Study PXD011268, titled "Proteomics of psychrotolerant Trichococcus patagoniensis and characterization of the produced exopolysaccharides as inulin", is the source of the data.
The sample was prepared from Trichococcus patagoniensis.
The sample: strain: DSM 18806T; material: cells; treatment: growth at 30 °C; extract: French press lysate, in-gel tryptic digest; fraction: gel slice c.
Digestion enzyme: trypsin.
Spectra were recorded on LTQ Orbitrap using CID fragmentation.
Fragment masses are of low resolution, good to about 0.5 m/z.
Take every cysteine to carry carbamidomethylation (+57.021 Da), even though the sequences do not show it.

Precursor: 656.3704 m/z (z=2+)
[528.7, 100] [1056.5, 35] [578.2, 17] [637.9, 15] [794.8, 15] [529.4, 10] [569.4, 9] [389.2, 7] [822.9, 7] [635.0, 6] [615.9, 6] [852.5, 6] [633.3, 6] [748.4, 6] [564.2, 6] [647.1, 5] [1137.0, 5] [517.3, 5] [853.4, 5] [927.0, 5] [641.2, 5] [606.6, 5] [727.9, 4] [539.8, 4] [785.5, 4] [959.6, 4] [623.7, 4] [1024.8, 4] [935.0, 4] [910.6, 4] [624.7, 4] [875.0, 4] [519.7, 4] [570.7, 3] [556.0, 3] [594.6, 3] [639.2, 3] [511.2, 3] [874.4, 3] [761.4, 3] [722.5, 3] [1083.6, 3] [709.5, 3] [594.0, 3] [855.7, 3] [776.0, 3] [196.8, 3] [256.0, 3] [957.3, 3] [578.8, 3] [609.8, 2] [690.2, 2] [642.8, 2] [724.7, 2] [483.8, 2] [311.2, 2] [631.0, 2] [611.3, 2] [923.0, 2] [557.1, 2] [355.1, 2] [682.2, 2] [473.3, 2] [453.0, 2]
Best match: VGVPDDIVQTIR
P(correct): 99%
Runners-up: none
Chemical formula: C57H98N16O19 | Calculated mass: 1310.7194 Da | Mass error: +5.2 ppm | Order taken from the database: V1-G2, D5-V8, T10-R12
Marked peaks: 389.2 (y_3 +TIR); 517.3 (y_4 +Q); 959.6 (y_8); 1056.5 (y_9 +P); 528.7 (y_9++); 578.2 (y_10++ +V); 256.0 (b_3 +VGV); 569.4 (y_10-H2O++)